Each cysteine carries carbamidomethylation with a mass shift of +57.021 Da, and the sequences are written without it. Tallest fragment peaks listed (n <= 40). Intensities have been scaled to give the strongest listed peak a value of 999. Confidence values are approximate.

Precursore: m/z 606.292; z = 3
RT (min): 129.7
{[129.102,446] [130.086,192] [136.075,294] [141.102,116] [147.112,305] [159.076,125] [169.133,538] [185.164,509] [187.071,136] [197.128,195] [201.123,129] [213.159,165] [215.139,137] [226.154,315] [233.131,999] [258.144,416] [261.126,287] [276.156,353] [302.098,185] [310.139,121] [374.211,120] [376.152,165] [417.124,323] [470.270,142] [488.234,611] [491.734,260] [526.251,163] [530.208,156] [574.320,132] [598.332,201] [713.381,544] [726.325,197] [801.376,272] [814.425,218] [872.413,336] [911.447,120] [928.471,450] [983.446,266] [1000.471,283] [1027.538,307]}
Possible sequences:
* M(ox)LDADDIVNTPKPDEK | 0.99
PTMs: oxidation on M1
Chemical formula: C76H125N19O30S
Theoretical neutral mass: 1815.8560 Da
Intensity explained: 67%
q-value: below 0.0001
Organism: Danio rerio
Neutral mass: 1815.854 Da
Matched peaks:
* 129.10 = y1-H2O
* 130.09 = y1-NH3
* 147.11 = y1
* 159.08 = DA-CO internal
* 185.16 = IV-CO internal
* 187.07 = DA internal
* 197.13 = b2-CH4SO
* 213.16 = IV internal
* 226.15 = PK internal
* 233.13 = a2
* 258.14 = y2-H2O
* 261.13 = b2
* 276.16 = y2
* 302.10 = DAD internal
* 376.15 = b3
* 417.12 = DADD internal
* 488.23 = y4
* 713.38 = y6
* 726.33 = b7-CH4SO
* 814.43 = y7
* 911.45 = y8-NH3
* 928.47 = y8
* 1027.54 = y9

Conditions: In terms of species, the sample is from Danio rerio. Proteomics of whole brain homogenates from zebrafish larvae carrying the gabra1 sa43718 nonsense allele compared with wildtype siblings. Pools of nine brains per genotype with two biological replicates were analysed to find proteins with abnormal expression after loss of gabra1 function. Experimental condition: material: whole brain homogenate. Cleaved with trypsin. Instrument for these spectra: Q Exactive.